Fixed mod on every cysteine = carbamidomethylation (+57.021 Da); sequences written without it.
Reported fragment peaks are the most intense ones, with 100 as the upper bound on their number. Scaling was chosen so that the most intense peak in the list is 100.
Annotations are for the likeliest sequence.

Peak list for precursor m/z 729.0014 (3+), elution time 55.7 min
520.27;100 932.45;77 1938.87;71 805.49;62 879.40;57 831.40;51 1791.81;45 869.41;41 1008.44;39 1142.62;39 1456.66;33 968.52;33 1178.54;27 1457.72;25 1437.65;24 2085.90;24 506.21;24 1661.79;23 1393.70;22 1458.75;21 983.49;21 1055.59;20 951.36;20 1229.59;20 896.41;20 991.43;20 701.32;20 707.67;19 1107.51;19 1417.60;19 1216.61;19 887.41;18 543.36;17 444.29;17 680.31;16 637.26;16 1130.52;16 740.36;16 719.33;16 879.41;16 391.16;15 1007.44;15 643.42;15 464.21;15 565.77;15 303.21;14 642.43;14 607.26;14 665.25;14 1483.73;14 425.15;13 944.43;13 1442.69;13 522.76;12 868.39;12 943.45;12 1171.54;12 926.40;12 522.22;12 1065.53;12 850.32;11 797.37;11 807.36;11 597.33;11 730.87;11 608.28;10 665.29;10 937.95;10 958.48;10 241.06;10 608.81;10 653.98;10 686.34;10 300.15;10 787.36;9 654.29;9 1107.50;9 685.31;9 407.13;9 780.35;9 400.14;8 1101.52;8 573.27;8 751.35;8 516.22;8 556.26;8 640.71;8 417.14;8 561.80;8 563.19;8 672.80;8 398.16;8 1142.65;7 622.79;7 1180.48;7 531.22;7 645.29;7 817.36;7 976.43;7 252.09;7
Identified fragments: y16 1938.87, y7 879.40, y15 1791.81, y8 1008.44, y10 1178.54, y17 2085.90, y15++ 896.41, precursor-CH4SO+++ 707.67, y9 1107.51, y15-H2O++ 887.41, y5 680.31, b5 637.26, internal FEN 391.16, b8 1007.44, y2 303.21, y8-CH4SO 944.43, b6-CH4SO 686.34, internal EAV 300.15, y11++ 654.29, b5-CH4SO 573.27, y11-H2O++ 645.29
Assignment: VM(ox)FENLQEAVEAQM(ox)DDKR (confident)
Modifications: oxidation on M2 and oxidation on M14
Elemental formula: C90H145N25O34S2
Calculated mass: 2183.9827 Da
Share of listed intensity explained: 26%
Bonds covered: 11 of 17
Protein match: Carboxypeptidase B (cpb1, A0A6P6JB61)
Residues: 90-107
Measured neutral mass: 2183.982 Da
Order not shown by the fragments: E4-N5, L6-Q7, A12-Q13, M14-D16, K17-R18

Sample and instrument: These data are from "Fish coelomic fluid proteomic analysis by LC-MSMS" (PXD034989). The digest was prepared with trypsin. For these measurements the instrument was timsTOF Pro.